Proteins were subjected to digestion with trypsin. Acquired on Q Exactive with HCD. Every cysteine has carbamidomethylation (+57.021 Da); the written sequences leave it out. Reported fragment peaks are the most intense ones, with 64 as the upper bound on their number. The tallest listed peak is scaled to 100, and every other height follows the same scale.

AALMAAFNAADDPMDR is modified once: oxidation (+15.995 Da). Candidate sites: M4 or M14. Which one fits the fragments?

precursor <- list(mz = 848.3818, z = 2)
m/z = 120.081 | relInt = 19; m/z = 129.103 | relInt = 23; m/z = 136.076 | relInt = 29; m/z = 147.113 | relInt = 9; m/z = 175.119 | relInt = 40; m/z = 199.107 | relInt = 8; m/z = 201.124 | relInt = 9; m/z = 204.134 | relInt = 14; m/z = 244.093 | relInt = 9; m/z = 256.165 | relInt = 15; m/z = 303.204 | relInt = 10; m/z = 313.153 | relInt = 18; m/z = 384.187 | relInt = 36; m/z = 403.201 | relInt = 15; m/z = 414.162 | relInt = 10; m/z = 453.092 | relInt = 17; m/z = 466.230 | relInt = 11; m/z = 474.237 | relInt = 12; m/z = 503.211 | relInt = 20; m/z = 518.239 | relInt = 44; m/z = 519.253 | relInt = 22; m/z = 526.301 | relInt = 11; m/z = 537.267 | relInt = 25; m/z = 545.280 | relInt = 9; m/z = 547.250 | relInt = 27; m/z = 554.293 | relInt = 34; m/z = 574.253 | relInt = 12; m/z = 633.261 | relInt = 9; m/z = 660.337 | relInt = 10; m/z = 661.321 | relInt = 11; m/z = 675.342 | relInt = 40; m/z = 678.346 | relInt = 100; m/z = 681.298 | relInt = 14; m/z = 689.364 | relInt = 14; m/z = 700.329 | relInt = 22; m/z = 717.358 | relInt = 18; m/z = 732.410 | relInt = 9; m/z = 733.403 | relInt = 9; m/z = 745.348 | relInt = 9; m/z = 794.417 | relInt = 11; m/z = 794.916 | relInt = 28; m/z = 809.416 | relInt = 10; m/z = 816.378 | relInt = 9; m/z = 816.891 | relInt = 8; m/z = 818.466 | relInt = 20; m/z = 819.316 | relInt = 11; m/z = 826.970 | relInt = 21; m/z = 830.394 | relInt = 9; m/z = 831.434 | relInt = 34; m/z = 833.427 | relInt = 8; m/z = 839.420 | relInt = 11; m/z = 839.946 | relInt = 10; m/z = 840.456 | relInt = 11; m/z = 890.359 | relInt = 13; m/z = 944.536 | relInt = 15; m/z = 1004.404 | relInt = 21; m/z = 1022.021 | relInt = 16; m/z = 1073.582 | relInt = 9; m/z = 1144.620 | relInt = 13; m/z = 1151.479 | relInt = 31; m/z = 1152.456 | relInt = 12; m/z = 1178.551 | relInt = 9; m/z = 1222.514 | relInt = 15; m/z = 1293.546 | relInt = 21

There is a fit between y4 at 518.239, y10 at 1151.479 and y12 at 1293.546 and M4, and none between y4 at 518.239, y10 at 1151.479 and y12 at 1293.546 and M14. The modification is located at M4, i.e. AALM(ox)AAFNAADDPMDR.

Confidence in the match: confident
Peak annotations:
ion	m/z
y1	175.119
y4	518.239
y5	633.261
y7	819.316
y8	890.359
y9	1004.404
y10	1151.479
y11	1222.514
y12	1293.546
b3	256.165
b4	403.201
b5	474.237
b6	545.280
precursor-CH4SO++	816.378
imm. F	120.081